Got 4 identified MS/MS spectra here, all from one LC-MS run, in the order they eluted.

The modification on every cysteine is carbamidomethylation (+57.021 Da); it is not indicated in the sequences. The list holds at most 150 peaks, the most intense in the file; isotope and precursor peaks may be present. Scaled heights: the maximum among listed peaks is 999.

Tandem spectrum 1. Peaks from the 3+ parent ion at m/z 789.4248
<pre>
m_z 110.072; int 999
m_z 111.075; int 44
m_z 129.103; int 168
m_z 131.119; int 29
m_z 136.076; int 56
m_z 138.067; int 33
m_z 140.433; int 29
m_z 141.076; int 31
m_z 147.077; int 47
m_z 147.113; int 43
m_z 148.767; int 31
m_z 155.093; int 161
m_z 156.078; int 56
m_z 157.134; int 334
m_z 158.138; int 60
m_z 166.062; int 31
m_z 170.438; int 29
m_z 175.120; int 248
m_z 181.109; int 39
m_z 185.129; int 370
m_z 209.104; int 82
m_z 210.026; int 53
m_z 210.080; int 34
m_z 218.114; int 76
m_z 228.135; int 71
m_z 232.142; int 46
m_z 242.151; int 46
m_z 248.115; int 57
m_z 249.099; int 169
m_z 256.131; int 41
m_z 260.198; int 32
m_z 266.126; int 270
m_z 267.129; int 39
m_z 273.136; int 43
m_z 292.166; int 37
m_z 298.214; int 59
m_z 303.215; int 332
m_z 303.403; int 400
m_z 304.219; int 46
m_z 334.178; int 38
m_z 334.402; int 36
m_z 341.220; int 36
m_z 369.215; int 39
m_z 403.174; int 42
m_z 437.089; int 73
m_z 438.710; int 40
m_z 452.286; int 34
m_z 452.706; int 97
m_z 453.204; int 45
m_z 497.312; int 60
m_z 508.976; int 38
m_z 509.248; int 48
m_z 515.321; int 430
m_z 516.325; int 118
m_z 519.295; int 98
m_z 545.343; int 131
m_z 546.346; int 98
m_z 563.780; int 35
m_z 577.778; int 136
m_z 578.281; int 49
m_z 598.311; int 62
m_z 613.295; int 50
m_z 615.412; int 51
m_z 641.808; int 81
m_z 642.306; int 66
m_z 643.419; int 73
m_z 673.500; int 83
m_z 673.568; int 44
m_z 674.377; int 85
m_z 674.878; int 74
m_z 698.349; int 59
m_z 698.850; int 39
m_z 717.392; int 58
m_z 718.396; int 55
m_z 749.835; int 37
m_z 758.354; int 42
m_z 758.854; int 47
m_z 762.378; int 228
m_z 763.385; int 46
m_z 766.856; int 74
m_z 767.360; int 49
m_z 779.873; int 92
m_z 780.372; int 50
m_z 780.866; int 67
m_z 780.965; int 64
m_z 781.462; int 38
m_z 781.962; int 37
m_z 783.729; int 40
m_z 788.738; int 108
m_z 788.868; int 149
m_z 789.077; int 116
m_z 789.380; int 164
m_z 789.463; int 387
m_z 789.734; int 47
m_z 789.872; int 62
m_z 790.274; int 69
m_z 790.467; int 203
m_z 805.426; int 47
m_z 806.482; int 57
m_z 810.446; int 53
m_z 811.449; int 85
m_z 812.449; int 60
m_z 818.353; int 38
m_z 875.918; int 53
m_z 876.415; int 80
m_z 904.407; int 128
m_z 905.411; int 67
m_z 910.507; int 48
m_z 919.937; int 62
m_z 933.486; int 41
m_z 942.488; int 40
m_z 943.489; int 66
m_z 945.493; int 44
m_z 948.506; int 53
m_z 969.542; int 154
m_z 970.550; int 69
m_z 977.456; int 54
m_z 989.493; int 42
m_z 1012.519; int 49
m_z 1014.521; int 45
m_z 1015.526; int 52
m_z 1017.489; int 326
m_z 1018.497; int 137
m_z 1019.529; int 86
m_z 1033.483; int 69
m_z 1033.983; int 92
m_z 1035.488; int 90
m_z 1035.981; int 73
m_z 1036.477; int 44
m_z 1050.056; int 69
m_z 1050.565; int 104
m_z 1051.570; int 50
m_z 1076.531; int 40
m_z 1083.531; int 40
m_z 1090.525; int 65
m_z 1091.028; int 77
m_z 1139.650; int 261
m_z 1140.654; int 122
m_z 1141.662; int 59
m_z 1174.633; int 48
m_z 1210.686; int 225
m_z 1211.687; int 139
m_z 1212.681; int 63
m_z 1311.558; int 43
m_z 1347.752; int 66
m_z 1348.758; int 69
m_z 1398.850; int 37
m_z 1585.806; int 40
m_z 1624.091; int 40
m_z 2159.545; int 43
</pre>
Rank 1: HQSGHNSGVIHAGIYYKPGTLK via the M+2 peak
ID confidence: high
Matched intensity: 44%
Fragment assignments:
- Imm-H, 110.072
- Imm-H isotope, 111.075
- y1-H2O, 129.103
- Imm-Y, 136.076
- y1, 147.113
- internal HA-CO, 181.109
- internal HA, 209.104
- internal AGI, 242.151
- b2-H2O, 248.115
- b2-NH3, 249.099
- internal PGT, 256.131
- y2, 260.198
- b2, 266.126
- b2 isotope, 267.129
- internal YK, 292.166
- internal GIY, 334.178
- internal PGTL, 369.215
- b8²⁺, 403.174
- b9²⁺, 452.706
- b9²⁺ isotope, 453.204
- y5-H2O, 497.312
- b10²⁺, 509.248
- y5, 515.321
- y5 isotope, 516.325
- b11²⁺, 577.778
- b11²⁺ isotope, 578.281
- b12²⁺, 613.295
- b13²⁺, 641.808
- b13²⁺ isotope, 642.306
- y6, 643.419
- y12²⁺, 674.377
- y12²⁺ isotope, 674.878
- b14²⁺, 698.349
- b14²⁺ isotope, 698.850
- y7, 806.482
- a9, 876.415
- b9, 904.407
- b9 isotope, 905.411
- y8, 969.542
- y8 isotope, 970.550
- a10, 989.493
- b10, 1017.489
- b10 isotope, 1018.497
- y20²⁺, 1050.056
- y20²⁺ isotope, 1050.565
- y10, 1139.650
- y10 isotope, 1140.654
- y10 2nd isotope, 1141.662
- y11, 1210.686
- y11 isotope, 1211.687
- y11 2nd isotope, 1212.681
- y12, 1347.752
- y12 isotope, 1348.758

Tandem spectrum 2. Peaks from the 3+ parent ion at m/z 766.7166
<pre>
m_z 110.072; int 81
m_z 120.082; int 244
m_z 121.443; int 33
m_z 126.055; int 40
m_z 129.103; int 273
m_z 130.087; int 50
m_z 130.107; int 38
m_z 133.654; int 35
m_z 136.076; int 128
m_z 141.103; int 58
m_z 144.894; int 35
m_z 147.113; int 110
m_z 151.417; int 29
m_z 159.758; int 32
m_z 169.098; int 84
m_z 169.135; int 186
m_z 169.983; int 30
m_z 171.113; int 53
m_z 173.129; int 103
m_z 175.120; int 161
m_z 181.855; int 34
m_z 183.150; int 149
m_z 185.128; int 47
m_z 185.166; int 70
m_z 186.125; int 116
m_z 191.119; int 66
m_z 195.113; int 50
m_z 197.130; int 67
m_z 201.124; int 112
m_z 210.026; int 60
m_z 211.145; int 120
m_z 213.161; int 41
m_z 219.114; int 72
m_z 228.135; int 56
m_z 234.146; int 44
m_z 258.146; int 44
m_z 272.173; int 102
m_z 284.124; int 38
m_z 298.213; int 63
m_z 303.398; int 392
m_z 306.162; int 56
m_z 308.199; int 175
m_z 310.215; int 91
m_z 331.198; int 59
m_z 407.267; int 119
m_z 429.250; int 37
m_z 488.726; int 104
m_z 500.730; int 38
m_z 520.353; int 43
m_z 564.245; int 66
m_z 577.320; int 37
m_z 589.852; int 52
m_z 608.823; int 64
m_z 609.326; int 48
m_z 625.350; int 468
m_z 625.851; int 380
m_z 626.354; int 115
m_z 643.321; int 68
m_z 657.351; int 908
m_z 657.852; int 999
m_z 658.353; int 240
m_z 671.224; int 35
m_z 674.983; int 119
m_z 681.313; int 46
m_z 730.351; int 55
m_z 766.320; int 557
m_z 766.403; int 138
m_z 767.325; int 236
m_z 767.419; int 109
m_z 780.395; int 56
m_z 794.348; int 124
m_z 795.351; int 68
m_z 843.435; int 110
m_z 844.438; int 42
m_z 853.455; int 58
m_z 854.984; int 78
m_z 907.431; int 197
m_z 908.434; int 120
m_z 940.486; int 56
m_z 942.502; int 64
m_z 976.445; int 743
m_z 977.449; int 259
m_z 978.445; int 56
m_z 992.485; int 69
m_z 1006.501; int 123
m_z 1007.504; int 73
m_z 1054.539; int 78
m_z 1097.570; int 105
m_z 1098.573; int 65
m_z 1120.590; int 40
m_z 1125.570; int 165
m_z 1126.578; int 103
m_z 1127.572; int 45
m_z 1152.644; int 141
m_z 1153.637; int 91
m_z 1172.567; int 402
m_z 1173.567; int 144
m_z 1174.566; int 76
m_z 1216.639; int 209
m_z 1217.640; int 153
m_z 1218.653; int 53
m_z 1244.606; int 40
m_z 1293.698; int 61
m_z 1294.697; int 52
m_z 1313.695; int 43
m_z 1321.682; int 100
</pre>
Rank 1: SLNGRDPLSNAPVPISDEEMR via the M+1 peak
ID confidence: very high
Matched intensity: 26%
Fragment assignments:
- a2, 173.129
- y1, 175.120
- b2, 201.124
- y2, 306.162
- internal VPI, 310.215
- internal PVPI, 407.267
- y8²⁺, 488.726
- y4, 564.245
- internal PVPISD, 609.326
- b6, 643.321
- b8, 853.455
- b9, 940.486
- y8, 976.445
- y8 isotope, 977.449
- y8 2nd isotope, 978.445
- b10, 1054.539
- a11, 1097.570
- a11 isotope, 1098.573
- b11, 1125.570
- b11 isotope, 1126.578
- b11 2nd isotope, 1127.572
- y10, 1172.567
- y10 isotope, 1173.567
- y10 2nd isotope, 1174.566
- a13, 1293.698
- a13 isotope, 1294.697
- b13, 1321.682

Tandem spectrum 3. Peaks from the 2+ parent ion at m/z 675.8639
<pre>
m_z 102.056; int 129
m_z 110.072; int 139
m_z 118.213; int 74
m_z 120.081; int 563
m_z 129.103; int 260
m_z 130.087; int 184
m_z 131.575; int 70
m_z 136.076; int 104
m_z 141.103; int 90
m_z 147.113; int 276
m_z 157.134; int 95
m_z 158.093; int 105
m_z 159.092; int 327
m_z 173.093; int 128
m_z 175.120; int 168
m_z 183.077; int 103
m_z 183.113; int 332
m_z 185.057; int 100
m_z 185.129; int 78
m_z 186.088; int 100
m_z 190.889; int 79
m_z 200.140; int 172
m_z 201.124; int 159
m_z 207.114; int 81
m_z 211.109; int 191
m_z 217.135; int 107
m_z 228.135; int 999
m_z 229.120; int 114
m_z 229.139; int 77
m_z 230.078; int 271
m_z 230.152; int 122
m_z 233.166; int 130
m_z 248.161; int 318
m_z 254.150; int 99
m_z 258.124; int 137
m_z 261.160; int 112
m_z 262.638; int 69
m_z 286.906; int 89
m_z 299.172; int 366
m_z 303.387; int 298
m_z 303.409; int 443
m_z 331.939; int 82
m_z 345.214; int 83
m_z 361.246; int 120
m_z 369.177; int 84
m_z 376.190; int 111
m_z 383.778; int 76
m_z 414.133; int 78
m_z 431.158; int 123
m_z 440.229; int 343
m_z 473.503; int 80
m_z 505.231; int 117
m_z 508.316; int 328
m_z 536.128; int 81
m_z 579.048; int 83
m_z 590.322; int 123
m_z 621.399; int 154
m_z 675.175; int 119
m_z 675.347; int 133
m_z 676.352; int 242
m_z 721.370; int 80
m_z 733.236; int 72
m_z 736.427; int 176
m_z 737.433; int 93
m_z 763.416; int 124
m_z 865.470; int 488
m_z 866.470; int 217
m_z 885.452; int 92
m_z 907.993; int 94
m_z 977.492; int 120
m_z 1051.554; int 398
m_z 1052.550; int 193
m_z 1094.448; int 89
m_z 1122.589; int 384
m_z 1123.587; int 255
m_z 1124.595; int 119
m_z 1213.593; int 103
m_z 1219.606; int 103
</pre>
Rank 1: INAWEDIFITK via the M+1 peak
ID confidence: very high
Matched intensity: 60%
Fragment assignments:
- Imm-E, 102.056
- Imm-F, 120.081
- y1-H2O, 129.103
- y1-NH3, 130.087
- y1, 147.113
- internal NA-CO, 158.093
- Imm-W, 159.092
- internal NA, 186.088
- a2, 200.140
- internal DI-CO, 201.124
- b2-NH3, 211.109
- b2, 228.135
- internal DI, 229.120
- b2 isotope, 229.139
- y2-H2O, 230.152
- internal IF-CO, 233.166
- y2, 248.161
- internal AW, 258.124
- internal IF, 261.160
- b3, 299.172
- y3, 361.246
- internal DIF, 376.190
- internal WED, 431.158
- internal EDIF, 505.231
- y4, 508.316
- y5, 621.399
- y6, 736.427
- y6 isotope, 737.433
- y7, 865.470
- y7 isotope, 866.470
- y8, 1051.554
- y8 isotope, 1052.550
- y9, 1122.589
- y9 isotope, 1123.587
- y9 2nd isotope, 1124.595
- y10-NH3, 1219.606

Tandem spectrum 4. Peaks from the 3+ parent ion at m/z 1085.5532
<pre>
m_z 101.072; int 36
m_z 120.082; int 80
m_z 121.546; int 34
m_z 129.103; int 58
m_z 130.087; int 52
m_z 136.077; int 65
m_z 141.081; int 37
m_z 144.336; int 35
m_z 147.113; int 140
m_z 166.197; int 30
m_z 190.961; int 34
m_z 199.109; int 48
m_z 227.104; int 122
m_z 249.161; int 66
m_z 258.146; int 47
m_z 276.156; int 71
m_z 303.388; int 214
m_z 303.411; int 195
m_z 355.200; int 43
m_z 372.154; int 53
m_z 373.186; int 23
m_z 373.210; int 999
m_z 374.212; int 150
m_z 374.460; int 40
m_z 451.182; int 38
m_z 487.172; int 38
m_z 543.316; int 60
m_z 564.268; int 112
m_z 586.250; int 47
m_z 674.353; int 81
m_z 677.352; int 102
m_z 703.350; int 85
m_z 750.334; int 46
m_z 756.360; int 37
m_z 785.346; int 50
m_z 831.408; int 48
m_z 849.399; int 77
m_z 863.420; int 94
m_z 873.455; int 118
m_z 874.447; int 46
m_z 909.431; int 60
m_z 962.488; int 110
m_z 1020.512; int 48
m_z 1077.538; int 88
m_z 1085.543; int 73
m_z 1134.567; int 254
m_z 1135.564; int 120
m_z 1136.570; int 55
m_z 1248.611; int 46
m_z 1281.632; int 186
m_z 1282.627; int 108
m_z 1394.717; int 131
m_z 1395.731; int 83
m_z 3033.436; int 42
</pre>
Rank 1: IYESAIDAVADVQDGAQILFGGFGICGIPEK via the M+1 peak
ID confidence: high
Matched intensity: 74%
Fragment assignments:
- Imm-Q, 101.072
- Imm-F, 120.082
- y1-H2O, 129.103
- y1-NH3, 130.087
- Imm-Y, 136.077
- y1, 147.113
- internal PE-CO, 199.109
- internal PE, 227.104
- a2, 249.161
- y2-H2O, 258.146
- y2, 276.156
- y3-H2O, 355.200
- internal QDGA, 372.154
- y3, 373.210
- y3 isotope, 374.212
- internal YESA, 451.182
- y5, 543.316
- b5, 564.268
- b6, 677.352
- y6, 703.350
- b8, 863.420
- y8, 873.455
- b9, 962.488
- y9, 1020.512
- y10, 1077.538
- y11, 1134.567
- y11 isotope, 1135.564
- y11 2nd isotope, 1136.570
- y12, 1281.632
- y12 isotope, 1282.627
- y13, 1394.717
- y13 isotope, 1395.731

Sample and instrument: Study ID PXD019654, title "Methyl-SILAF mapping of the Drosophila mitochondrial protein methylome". The biological source of the sample is Drosophila melanogaster. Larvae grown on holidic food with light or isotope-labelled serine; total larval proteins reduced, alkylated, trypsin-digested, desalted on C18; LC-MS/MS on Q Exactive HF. Peptides were produced with trypsin as the protease. Fragmentation | HCD.